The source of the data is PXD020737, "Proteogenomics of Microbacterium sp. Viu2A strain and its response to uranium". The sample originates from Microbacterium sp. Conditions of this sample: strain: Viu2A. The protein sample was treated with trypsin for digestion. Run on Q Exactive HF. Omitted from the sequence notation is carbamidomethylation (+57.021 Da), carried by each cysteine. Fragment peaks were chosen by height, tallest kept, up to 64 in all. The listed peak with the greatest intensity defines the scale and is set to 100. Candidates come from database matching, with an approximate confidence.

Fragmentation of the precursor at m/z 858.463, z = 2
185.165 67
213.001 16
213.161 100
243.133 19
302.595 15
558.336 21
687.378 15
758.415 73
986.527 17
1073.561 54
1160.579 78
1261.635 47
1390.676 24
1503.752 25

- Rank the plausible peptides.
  {"IVIETSSEVAEGNVIR": "99%"}

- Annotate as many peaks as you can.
  185.165 is a2, 213.161 is b2, 243.133 is int. IE, 558.336 is y5, 687.378 is y6, 758.415 is y7, 986.527 is y9, 1073.561 is y10, 1160.579 is y11, 1261.635 is y12, 1390.676 is y13, 1503.752 is y14

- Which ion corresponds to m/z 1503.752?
  The peak at m/z 1503.752 comes from y14, that is, the last 14 residues (IETSSEVAEGNVIR), charge 1+.

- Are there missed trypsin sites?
  Zero.

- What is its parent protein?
  non-specific serine/threonine protein kinase (MLI01_01260, A0A4Y4B0H0, Microbacterium maritypicum), residues 392 to 407; it is shared, with other genes numbering 1.

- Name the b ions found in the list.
  b2.